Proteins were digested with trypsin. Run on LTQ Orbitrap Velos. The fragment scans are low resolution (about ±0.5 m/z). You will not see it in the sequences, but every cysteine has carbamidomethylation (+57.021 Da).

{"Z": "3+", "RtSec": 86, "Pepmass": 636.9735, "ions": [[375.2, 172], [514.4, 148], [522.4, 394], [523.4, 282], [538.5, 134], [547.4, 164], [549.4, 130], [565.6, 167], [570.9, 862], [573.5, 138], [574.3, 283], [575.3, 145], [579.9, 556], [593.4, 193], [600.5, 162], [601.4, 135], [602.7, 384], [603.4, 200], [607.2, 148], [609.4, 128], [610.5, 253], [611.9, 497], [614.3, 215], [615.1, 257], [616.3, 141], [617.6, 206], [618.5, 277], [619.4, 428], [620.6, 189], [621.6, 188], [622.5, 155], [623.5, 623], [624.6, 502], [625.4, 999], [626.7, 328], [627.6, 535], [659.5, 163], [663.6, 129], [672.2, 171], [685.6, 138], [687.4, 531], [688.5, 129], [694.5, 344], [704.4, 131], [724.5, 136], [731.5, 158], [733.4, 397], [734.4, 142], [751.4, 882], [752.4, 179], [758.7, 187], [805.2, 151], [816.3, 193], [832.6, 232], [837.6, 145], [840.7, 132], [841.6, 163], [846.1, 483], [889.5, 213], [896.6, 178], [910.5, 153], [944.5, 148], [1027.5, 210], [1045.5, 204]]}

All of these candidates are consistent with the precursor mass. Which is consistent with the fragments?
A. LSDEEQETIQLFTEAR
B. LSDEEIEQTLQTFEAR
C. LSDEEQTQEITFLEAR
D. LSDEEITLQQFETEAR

It's B: LSDEEIEQTLQTFEAR. For the b and y ions, the match counts are 4 for A, 11 for B, 2 for C and 5 for D.

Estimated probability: 0.99
Peak identities: 375.2 [y3]; 514.4 [b9-H2O++]; 522.4 [y4]; 547.4 [y9++]; 570.9 [b10-H2O++]; 574.3 [b5]; 579.9 [b10++]; 611.9 [y10++]; 623.5 [y5]; 687.4 [b6]; 688.5 [b6 isotope]; 694.5 [b12++]; 751.4 [y6]; 752.4 [y6 isotope]; 832.6 [b14++]; 944.5 [b8]; 1027.5 [b9-H2O]; 1045.5 [b9]